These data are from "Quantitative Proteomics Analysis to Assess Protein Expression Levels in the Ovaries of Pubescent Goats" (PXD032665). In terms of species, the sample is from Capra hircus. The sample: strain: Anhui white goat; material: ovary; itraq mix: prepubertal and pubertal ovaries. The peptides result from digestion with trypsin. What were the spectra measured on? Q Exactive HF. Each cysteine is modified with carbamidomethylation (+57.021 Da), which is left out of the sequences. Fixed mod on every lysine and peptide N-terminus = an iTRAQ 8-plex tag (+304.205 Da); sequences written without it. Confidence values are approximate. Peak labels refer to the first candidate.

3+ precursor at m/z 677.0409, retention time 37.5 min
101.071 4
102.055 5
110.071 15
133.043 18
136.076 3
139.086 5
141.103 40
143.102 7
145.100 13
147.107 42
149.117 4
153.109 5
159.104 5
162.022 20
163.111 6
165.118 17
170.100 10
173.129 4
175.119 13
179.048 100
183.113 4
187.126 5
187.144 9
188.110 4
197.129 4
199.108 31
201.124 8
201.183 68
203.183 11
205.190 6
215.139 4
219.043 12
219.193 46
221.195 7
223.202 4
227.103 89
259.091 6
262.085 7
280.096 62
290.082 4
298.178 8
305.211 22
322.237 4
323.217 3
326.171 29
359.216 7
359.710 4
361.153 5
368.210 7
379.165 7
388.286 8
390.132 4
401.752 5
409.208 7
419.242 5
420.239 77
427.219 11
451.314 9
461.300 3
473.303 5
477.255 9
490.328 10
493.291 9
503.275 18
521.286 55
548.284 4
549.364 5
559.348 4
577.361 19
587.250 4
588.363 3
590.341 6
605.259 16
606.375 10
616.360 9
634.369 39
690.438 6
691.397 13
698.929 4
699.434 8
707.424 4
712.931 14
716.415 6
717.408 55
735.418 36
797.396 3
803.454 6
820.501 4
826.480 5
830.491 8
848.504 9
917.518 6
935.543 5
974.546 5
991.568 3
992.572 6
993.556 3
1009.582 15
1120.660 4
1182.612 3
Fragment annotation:
179.05,y1 +C
280.10,y2 +T
379.17,y3 +V
605.26,y5 +PE
420.24,b1 +D
521.29,b2 +T
634.37,b3 +L
735.42,b4 +T
848.50,b5 +I
935.54,b6 +S
712.93,b8^2+ +GK
262.09,y2-18
361.15,y3-18
587.25,y5-18
503.28,b2-18
616.36,b3-18
717.41,b4-18
830.49,b5-18
917.52,b6-18
974.55,b7-18
493.29,a2
606.38,a3
707.42,a4
326.17,internal-PEV
427.22,internal-PEVT
559.35,internal-SGK-18
577.36,internal-SGK
102.06,imm E
133.04,imm C(cam)
305.21,tag ion
Top candidate: DTLTISGKPEVTC - 0.99
Calculated monoisotopic mass: 2028.1023 Da; Precursor error: -0.7 ppm; Matched intensity: 48%; Bond coverage: 10 of 12; Peptide ends: one end was not made by the enzyme; Order not shown by the fragments: G7-K8, P9-E10